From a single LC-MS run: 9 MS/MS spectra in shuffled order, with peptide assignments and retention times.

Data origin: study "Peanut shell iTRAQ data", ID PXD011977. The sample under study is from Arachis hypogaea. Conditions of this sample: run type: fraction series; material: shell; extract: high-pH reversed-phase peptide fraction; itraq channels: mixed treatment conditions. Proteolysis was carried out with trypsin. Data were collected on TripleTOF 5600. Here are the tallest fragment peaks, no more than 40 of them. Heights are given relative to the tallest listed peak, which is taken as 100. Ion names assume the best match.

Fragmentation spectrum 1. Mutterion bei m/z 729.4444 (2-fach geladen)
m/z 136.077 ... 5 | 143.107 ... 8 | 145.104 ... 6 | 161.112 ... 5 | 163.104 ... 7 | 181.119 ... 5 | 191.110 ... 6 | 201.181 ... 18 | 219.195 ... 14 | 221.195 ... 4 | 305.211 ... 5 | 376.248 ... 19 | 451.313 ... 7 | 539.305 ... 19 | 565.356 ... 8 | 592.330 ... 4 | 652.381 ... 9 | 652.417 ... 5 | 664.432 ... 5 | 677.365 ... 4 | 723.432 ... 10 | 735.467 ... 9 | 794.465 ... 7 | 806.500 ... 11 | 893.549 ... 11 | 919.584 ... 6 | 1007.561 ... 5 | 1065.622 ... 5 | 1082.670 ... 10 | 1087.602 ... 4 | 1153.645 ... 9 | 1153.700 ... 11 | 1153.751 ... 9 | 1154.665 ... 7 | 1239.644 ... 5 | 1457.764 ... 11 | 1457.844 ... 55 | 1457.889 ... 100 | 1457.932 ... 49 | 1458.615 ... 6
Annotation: 451.313 y1; 565.356 y2; 664.432 y3; 735.467 y4; 806.500 y5; 919.584 y6; 1082.670 y7; 376.248 b1; 539.305 b2; 723.432 b4; 794.465 b5; 893.549 b6; 1065.622 y7-17; 1457.889 precursor; 136.077 imm Y; 305.211 whole tag
Hits:
- [iTRAQ8plex]-AYIAAVNK[iTRAQ8plex] (confidence 99%)
Recorded at 15.2 min

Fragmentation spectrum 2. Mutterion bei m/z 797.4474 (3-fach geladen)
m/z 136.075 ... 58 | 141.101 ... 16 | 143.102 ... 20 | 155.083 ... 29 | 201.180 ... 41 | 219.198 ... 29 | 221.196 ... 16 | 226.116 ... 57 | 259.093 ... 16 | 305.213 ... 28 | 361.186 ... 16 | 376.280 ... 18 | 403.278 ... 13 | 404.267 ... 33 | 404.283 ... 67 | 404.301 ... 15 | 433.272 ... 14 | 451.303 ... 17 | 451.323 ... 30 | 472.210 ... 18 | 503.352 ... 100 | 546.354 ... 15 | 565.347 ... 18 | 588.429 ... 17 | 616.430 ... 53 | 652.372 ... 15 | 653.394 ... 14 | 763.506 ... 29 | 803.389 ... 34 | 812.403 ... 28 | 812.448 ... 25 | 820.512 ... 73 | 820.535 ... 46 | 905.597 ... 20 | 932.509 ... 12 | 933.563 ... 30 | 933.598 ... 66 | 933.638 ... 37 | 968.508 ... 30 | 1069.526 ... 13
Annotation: 451.323 y1; 968.508 y6; 404.283 b1; 503.352 b2; 616.430 b3; 763.506 b4; 820.535 b5; 933.598 b6; 376.280 a1; 588.429 a3; 155.083 internal PG; 136.075 imm Y; 305.213 whole tag
Hits:
- [iTRAQ8plex]-VVIFGLPGAYTGVC[Carbamidomethyl]SNK[iTRAQ8plex] (confidence 99%)
Recorded at 44.9 min

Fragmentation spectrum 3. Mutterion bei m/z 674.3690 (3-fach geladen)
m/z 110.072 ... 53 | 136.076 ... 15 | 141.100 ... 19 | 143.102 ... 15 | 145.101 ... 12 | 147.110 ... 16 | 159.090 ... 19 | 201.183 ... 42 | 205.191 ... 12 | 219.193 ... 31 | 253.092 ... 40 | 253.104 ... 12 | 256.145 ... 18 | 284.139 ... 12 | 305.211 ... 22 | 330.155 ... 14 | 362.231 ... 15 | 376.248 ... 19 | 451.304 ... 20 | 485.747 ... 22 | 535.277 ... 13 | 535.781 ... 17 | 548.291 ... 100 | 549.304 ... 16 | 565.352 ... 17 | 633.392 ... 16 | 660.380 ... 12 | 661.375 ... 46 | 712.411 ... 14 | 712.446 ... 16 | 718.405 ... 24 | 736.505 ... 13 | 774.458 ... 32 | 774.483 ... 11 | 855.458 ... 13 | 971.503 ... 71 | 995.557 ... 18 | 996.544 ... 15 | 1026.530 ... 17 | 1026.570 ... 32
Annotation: 565.352 y2; 712.411 y3; 995.557 y5; 362.231 b1; 548.291 b3; 661.375 b4; 774.458 b5; 1026.530 b7; 110.072 imm H; 159.090 imm W; 305.211 whole tag
Hits:
- [iTRAQ8plex]-GADILHDPWFNK[iTRAQ8plex] (confidence 99%)
Recorded at 34.9 min

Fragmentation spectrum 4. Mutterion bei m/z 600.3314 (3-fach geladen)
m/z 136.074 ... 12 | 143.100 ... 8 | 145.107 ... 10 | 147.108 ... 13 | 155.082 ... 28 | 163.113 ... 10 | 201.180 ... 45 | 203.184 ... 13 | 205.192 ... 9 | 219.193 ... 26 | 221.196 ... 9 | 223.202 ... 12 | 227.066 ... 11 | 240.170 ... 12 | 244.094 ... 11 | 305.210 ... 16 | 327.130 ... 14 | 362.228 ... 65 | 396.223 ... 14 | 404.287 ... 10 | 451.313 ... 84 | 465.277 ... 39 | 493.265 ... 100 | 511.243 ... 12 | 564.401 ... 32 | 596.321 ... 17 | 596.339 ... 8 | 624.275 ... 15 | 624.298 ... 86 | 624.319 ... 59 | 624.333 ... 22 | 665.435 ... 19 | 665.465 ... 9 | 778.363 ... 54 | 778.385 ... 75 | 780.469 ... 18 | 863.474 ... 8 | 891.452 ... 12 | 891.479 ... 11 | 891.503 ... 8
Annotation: 451.313 y1; 564.401 y2; 665.435 y3; 780.469 y4; 362.228 b1; 493.265 b2; 624.319 b3; 778.385 b5; 891.479 b6; 891.503 y5-17; 465.277 a2; 596.321 a3; 863.474 a6; 155.082 internal PG; 396.223 internal PGIQ; 511.243 internal PGIQD; 305.210 whole tag
Hits:
- [iTRAQ8plex]-GMMPGIQDTLK[iTRAQ8plex] (confidence 99%)
Recorded at 27.2 min

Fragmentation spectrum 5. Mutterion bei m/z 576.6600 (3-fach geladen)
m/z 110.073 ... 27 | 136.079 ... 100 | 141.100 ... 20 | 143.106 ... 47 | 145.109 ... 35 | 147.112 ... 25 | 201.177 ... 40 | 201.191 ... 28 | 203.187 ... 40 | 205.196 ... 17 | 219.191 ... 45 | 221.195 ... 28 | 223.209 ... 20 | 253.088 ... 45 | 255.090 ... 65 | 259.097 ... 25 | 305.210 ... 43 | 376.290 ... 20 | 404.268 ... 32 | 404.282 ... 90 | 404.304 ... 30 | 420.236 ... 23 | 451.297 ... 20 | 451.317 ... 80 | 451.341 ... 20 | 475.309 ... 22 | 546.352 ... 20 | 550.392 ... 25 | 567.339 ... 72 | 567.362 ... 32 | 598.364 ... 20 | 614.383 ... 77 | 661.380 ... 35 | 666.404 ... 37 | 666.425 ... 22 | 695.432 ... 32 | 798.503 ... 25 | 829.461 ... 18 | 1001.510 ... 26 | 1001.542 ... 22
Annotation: 451.317 y1; 614.383 y2; 404.282 b1; 567.339 b2; 666.404 b3; 829.461 b4; 1001.510 b6; 376.290 a1; 136.079 imm Y; 305.210 whole tag
Hits:
- [iTRAQ8plex]-VYVYDGLYK[iTRAQ8plex] (confidence 99%)
Recorded at 30.3 min

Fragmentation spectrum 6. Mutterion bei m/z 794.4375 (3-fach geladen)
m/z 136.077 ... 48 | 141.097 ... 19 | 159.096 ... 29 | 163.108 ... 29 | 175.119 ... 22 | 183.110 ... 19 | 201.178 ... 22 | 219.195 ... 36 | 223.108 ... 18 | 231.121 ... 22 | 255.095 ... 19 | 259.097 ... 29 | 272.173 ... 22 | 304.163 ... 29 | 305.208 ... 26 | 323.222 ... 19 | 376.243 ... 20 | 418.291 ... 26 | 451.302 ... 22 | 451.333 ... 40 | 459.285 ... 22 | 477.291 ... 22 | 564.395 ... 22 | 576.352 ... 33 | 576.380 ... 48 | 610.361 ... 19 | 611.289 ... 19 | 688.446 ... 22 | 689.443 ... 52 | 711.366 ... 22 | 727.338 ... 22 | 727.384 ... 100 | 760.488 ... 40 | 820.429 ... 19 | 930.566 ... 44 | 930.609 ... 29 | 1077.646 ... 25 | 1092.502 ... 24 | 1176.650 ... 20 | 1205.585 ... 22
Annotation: 175.119 y1; 272.173 y2; 727.384 y6; 1092.502 y9; 1205.585 y10; 477.291 b2; 689.443 b4; 760.488 b5; 930.609 b7; 1077.646 b8; 459.285 b2-18; 136.077 imm Y
Hits:
- [iTRAQ8plex]-TAVLALGFVLYSDPEQTPR (confidence 99%)
Recorded at 56.4 min

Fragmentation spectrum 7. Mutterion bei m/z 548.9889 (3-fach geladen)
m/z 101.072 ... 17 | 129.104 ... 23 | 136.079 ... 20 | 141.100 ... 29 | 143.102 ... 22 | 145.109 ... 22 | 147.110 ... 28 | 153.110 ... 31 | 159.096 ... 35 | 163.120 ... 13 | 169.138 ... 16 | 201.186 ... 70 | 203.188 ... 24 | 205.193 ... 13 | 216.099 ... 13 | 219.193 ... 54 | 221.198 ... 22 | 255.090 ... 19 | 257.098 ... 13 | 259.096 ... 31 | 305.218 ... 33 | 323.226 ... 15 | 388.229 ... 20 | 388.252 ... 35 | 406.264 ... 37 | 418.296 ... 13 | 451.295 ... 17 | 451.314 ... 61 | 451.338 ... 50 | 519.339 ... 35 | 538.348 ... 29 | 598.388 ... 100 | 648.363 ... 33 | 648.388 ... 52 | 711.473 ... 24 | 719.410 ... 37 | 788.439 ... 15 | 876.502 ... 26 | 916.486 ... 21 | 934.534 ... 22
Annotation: 451.314 y1; 598.388 y2; 711.473 y3; 406.264 b1; 519.339 b2; 648.388 b3; 719.410 b4; 788.439 b5-18; 916.486 b6-18; 101.072 imm Q
Hits:
- [iTRAQ8plex]-TLEASQIFK[iTRAQ8plex] (confidence 99%)
Recorded at 27.1 min

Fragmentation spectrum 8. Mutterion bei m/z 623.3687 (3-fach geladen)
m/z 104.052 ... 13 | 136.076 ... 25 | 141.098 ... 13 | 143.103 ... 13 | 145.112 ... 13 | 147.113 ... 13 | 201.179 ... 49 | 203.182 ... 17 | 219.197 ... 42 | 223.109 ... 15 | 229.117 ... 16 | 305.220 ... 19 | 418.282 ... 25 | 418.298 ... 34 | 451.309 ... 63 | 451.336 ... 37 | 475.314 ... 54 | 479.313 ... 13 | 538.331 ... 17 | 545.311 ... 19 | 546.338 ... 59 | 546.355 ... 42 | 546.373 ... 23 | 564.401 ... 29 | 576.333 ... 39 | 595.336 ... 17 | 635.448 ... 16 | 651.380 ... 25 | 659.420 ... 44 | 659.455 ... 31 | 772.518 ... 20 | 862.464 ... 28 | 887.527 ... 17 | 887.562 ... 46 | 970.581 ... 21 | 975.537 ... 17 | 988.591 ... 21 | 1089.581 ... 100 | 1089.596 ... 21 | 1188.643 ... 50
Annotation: 564.401 y2; 635.448 y3; 418.298 b1; 475.314 b2; 546.355 b3; 772.518 b5; 887.562 b6; 988.591 b7; 970.581 b7-18; 104.052 imm M
Hits:
- [iTRAQ8plex]-LGALLDTMNALK[iTRAQ8plex] (confidence 99%)
Recorded at 57.1 min

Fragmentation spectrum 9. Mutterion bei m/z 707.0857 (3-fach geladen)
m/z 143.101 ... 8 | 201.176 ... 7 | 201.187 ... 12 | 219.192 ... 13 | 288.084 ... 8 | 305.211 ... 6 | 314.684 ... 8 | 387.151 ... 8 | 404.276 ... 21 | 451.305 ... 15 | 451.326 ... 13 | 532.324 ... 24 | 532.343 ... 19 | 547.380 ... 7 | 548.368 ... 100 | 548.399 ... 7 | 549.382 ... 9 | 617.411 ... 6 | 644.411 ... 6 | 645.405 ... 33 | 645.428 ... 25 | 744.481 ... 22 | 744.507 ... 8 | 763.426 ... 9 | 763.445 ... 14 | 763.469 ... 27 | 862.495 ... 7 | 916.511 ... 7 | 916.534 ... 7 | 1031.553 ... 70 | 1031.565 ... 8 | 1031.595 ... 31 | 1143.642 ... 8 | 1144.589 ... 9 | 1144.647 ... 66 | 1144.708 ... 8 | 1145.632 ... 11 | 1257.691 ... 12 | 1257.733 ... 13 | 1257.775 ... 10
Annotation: 451.326 y1; 548.368 y2; 763.469 y4; 404.276 b1; 532.343 b2; 645.428 b3; 744.481 b4; 916.534 b6; 1031.565 b7; 1144.647 b8; 1257.733 b9; 288.084 internal GDD; 387.151 internal VGDD; 305.211 whole tag
Hits:
- [iTRAQ8plex]-VQIVGDDLLVTNPK[iTRAQ8plex] (confidence 99%)
Recorded at 37.1 min